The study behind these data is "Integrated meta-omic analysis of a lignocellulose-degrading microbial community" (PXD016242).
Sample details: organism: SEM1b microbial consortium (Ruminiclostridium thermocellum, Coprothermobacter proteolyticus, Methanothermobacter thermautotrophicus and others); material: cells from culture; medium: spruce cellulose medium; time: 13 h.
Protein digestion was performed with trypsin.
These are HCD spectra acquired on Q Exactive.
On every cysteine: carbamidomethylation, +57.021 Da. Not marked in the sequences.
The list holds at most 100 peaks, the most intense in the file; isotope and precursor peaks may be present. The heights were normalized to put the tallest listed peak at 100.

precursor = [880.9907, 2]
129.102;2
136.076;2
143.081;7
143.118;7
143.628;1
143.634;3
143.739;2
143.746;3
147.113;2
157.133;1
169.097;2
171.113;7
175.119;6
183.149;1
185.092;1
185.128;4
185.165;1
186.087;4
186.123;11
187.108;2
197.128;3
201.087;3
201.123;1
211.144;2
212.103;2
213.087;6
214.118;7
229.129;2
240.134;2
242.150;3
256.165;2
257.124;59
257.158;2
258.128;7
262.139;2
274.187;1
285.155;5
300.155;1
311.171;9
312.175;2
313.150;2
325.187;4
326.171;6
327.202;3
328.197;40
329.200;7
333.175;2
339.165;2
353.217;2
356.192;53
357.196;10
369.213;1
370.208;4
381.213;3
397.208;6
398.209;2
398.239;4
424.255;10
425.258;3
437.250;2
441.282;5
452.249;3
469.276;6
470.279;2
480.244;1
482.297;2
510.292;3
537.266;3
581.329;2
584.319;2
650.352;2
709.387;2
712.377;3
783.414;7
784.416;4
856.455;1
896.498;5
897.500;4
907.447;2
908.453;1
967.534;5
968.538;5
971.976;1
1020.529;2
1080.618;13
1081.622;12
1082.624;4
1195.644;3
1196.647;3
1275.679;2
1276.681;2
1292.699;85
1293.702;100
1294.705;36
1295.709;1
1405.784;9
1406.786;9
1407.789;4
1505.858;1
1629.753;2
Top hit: AANIVPDLAIAQFYVR
Match confidence: 99%
Mods: none; Monoisotopic mass: 1759.9621 Da; Mass error: +2.7 ppm; Matched intensity: 62%; Cleavages seen: 14 of 15; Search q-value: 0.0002; Protein: Peptidase M20 domain-containing protein 2 (SAMN05660923_00269, A0A1H2R1H6); Location: 247-262; Taxon: Tepidimicrobium xylanilyticum; Order taken from the database: none
Fragment annotation:
y1 175.12
y2 274.19
y3 437.25
y4 584.32
y5 712.38
y6 783.41
y7 896.50
y8 967.53
y9 1080.62
y10 1195.64
y11 1292.70
b2 143.08
b3 257.12
b4 370.21
b5 469.28
y2-NH3 257.16
y11-NH3 1275.68
b5-NH3 452.25
a3 229.13
a5 441.28
internal AIA 256.17
internal DLA 300.16
internal PDL 326.17
internal NIV 327.20
internal PDLA 397.21
internal ANIV 398.24
internal NIVP 424.26
internal PDLAI 510.29
internal PDLAIA 581.33
Y immonium 136.08
b3 isotope 258.13
internal PDLA isotope 398.21
internal NIVP isotope 425.26
b5 isotope 470.28
y6 isotope 784.42
y7 isotope 897.50
y8 isotope 968.54
y9 isotope 1081.62
y9 2nd isotope 1082.62
y10 isotope 1196.65
y11-NH3 isotope 1276.68
y11 isotope 1293.70
y11 2nd isotope 1294.71
y11 3rd isotope 1295.71